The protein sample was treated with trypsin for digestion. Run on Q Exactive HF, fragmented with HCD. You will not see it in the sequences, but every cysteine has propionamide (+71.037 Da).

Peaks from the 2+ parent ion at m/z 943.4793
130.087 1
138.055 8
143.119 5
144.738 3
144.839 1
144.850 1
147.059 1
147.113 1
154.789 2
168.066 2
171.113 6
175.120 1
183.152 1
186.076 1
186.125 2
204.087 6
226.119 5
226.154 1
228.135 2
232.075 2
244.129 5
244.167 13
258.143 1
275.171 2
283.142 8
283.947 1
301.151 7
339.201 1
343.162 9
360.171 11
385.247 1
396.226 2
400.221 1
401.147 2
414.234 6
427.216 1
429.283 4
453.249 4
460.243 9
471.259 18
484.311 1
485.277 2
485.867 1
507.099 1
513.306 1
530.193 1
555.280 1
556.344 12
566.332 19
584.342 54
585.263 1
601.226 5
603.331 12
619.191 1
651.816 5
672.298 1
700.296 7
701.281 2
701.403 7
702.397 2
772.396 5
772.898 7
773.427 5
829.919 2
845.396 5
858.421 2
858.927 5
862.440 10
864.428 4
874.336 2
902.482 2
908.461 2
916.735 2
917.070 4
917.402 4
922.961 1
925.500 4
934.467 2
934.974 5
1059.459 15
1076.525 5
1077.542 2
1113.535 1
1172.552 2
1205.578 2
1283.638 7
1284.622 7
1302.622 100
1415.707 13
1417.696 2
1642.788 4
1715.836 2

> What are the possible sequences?
AVGDKLPECEAVCGKPK [0.99]

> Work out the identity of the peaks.
- 130.09: y_1-NH3
- 143.12: a_2
- 147.11: y_1
- 171.11: b_2
- 186.13: internal-GK
- 226.15: y_2-H2O
- 228.14: b_3
- 232.08: internal-CG
- 244.13: internal-DK
- 244.17: y_2
- 301.15: internal-GDK
- 343.16: b_4
- 360.17: internal-CGK
- 400.22: internal-VGDK
- 414.23: internal-GDKL
- 429.28: y_4
- 453.25: b_5-H2O
- 471.26: b_5
- 530.19: internal-PECE
- 556.34: a_6
- 566.33: b_6-H2O
- 584.34: b_6
- 603.33: y_5
- 651.82: y_11++
- 700.30: internal-PECEAV
- 702.40: y_6
- 772.40: y_13++
- 772.90: y_13++ isotope
- 773.43: y_7
- 829.92: y_14++
- 858.42: y_15++
- 902.48: y_8
- 934.47: precursor-H2O++
- 934.97: precursor-NH3++
- 1076.53: y_9
- 1113.54: b_10
- 1205.58: y_10
- 1283.64: b_12
- 1284.62: y_11-H2O
- 1302.62: y_11
- 1415.71: y_12
- 1642.79: b_15
- 1715.84: y_15

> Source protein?
Haptoglobin (HP, P00738), residues 137 to 153 (not unique: other genes encoding it, 1).

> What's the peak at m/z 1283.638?
For m/z 1283.638, the assignment is b_12: the first 12 residues (AVGDKLPECEAV), charge 1+.

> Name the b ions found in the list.
b2, b3, b4, b5, b6, b10, b12 and b15.

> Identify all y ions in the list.
y1, y2, y4, y5, y6, y7, y8, y9, y10, y11, y12, y13, y14 and y15.